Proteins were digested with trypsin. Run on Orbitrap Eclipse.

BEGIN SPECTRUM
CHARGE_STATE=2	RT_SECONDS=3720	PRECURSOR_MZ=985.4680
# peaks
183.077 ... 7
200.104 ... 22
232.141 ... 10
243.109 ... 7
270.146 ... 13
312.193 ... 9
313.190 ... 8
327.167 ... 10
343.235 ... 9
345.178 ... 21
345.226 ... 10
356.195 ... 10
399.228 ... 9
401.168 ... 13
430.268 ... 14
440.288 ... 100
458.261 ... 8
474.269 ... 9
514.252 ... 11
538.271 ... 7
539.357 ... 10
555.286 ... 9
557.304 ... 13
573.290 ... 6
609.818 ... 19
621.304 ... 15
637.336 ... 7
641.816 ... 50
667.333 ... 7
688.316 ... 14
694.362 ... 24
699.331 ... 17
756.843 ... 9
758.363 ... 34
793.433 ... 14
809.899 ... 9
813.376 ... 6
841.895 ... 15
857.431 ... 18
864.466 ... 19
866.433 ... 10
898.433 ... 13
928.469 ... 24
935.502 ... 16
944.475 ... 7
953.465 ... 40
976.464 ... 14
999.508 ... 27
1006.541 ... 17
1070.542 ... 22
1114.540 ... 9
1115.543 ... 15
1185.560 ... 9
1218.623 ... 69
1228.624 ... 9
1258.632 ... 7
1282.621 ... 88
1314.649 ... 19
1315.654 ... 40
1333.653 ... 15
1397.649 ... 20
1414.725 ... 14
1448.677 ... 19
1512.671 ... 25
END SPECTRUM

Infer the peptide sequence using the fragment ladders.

Given a precursor m/z of 985.4680 and a charge of 2+, the neutral mass equals 1968.921 Da.

y ions read from the C-terminal end; the starting point is water plus a proton (19.018):
y2 232.141: +213.123 = tentatively G + R, or N + V, order unknown
y3 345.226: +113.085 = L/I
y4 474.269: +129.043 = E
y5 621.304: +147.035 = M(+15.99)
y6 758.363: +137.059 = H
y7 857.431: +99.068 = V
y8 928.469: +71.038 = A
y9 999.508: +71.039 = A
y10 1070.542: +71.034 = A
y11 1185.560: +115.018 = D
y12 1282.621: +97.061 = P
y13 1397.649: +115.028 = D
y14 1512.671: +115.022 = D
Between the last y ion and the whole peptide (MH+): 457.26 = a stretch of undetermined residues

b ions in order from the N-terminus, measured from a proton (1.007):
b ion 345.178: +344.171 = a stretch of undetermined residues
b ion 458.261: +113.083 = L/I
b ion 573.290: +115.029 = D
b ion 688.316: +115.026 = D

From these steps alone: [344.171 Da]LDDPDAAAVHM[Oxidation]EL[213.123 Da]. L = Leu or Ile.

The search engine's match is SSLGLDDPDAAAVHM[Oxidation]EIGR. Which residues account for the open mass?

Gap 344.171 -> SSLG (344.170)
Gap 213.123 -> GR (213.123)
The peptide's calculated mass is 1968.921 Da.

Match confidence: 99%
Peak annotations: 232.14 = y(2), 270.15 = b(3)-H2O, 327.17 = b(4)-H2O, 345.18 = b(4), 345.23 = y(3), 399.23 = internal LGLD, 401.17 = internal GLDD, 430.27 = a(5), 458.26 = b(5), 474.27 = y(4), 557.30 = y(5)-CH4SO, 573.29 = b(6), 609.82 = y(12)-CH4SO++, 621.30 = y(5), 641.82 = y(12)++, 667.33 = y(13)-CH4SO++, 688.32 = b(7), 694.36 = y(6)-CH4SO, 699.33 = y(13)++, 756.84 = y(14)++, 758.36 = y(6), 793.43 = y(7)-CH4SO, 809.90 = y(16)-CH4SO++, 841.90 = y(16)++, 857.43 = y(7), 864.47 = y(8)-CH4SO, 866.43 = y(17)-CH4SO++, 898.43 = y(17)++, 928.47 = y(8), 935.50 = y(9)-CH4SO, 953.47 = prec-CH4SO++, 976.46 = prec-H2O++, 999.51 = y(9), 1006.54 = y(10)-CH4SO, 1070.54 = y(10), 1185.56 = y(11), 1218.62 = y(12)-CH4SO, 1282.62 = y(12), 1333.65 = y(13)-CH4SO, 1397.65 = y(13), 1448.68 = y(14)-CH4SO, 1512.67 = y(14)
Likely interfering peptide: AQLNQVSLDGSSNDVPPVK, 2+, precursor 984.50. Ions: 200.10 = b(2), 313.19 = b(3), 343.24 = y(3), 440.29 = y(4), 539.36 = y(5), 555.29 = b(5), 1114.54 = y(11), 1314.65 = y(13)